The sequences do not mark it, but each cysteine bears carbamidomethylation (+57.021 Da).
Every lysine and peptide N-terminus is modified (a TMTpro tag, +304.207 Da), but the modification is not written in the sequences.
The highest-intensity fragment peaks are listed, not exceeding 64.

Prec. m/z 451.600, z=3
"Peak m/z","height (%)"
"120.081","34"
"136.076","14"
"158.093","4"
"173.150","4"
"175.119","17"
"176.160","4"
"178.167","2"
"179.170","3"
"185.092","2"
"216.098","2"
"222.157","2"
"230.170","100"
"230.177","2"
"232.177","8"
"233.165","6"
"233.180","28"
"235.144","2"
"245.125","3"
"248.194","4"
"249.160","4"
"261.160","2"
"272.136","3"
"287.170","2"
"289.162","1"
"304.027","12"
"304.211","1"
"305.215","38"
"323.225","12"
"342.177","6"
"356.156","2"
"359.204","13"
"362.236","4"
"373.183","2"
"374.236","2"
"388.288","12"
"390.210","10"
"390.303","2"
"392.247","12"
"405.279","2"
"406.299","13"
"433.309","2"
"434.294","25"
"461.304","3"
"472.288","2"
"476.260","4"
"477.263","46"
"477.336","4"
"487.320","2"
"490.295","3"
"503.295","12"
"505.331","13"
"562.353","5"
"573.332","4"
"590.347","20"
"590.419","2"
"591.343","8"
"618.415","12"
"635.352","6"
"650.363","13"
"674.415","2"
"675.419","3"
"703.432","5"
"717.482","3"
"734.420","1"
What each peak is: 120.081 -> Imm-F, 158.093 -> y(1)-NH3, 175.119 -> y(1), 272.136 -> y(2)-NH3, 289.162 -> y(2), 305.215 -> whole tag, 362.236 -> b(1), 373.183 -> y(3)-NH3, 390.210 -> y(3), 477.263 -> b(2), 503.295 -> y(4), 562.353 -> a(3), 590.347 -> b(3), 650.363 -> y(5), 703.432 -> b(4)
Matches:
  GDLLFLTNR: 0.99
Molecular formula: C55[13C]7H102N14[15N]2O17
Intensity explained: 36%
Bonds covered: 8 of 8
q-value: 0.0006
Neutral mass: 1351.778 Da

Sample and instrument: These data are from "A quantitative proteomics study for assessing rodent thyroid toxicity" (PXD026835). The sample derives from Rattus norvegicus. Recorded for this sample: strain: Wistar (RjHan:WI), male; material: liver; fraction: 1. Peptides were generated by digestion with trypsin. Acquired on Q Exactive HF with HCD.